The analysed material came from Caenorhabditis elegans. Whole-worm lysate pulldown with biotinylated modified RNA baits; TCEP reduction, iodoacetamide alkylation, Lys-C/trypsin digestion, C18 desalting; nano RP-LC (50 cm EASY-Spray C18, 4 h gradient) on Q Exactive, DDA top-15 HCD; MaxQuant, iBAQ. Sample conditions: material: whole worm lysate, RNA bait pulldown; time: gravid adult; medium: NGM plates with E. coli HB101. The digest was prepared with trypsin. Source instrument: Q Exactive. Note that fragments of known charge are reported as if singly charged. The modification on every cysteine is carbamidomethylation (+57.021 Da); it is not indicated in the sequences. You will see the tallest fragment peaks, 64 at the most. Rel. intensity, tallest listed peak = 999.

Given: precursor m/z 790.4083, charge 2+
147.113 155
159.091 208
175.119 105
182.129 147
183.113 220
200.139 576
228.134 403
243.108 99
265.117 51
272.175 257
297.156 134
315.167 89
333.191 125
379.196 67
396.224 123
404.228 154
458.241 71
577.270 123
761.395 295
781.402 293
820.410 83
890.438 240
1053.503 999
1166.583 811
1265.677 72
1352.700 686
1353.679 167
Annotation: 159.091 is imm. W | 175.119 is y1 | 200.139 is a2 | 228.134 is b2 | 297.156 is b3-18 | 315.167 is b3 | 396.224 is b4-18 | 458.241 is int. AISW | 577.270 is y4 | 761.395 is y6 | 781.402 is p-18^2 | 890.438 is y7 | 1053.503 is y8 | 1166.583 is y9 | 1352.700 is y11
Proposed peptide: QVSVIYEAISWER (prob. 99%)
Formula: C72H110N18O22 | Matched intensity: 76%